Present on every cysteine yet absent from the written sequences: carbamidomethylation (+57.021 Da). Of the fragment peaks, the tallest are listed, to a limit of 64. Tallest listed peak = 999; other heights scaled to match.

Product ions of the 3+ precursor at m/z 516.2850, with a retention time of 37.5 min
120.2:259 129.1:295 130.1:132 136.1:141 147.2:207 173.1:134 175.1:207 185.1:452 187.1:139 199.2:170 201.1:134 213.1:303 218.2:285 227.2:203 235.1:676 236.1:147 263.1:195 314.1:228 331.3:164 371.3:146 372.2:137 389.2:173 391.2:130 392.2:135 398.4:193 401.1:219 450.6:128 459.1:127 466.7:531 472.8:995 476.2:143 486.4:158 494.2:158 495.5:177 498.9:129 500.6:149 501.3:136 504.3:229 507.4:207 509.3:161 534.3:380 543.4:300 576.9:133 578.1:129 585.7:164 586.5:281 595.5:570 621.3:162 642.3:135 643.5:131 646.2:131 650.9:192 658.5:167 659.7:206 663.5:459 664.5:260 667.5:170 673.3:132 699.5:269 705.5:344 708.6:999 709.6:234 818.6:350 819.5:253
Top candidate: MPESLGHHTILLAK
Certainty: 99%
Not ruled out: n/a
PTMs: none
Chemical formula: C69H115N19O19S
Calculated monoisotopic mass: 1545.8337 Da
Matched intensity: 30%
Backbone bonds with an ion: 9 of 13
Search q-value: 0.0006
Assignments: 147.2 [y1], 218.2 [y2], 331.3 [y3], 658.5 [y6], 398.4 [y7^2], 466.7 [y8^2], 495.5 [y9^2], 595.5 [y11^2], 708.6 [y13^2], 472.8 [y13^3], 129.1 [y1-H2O], 201.1 [a2 or y2-NH3]

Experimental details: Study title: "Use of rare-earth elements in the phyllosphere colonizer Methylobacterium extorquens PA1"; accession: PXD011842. The sample analysed here came from Methylorubrum extorquens PA1. Digest: trypsin. Instrument = Orbitrap Fusion; fragmentation = HCD. Expect fragment mass errors of up to 0.5 m/z.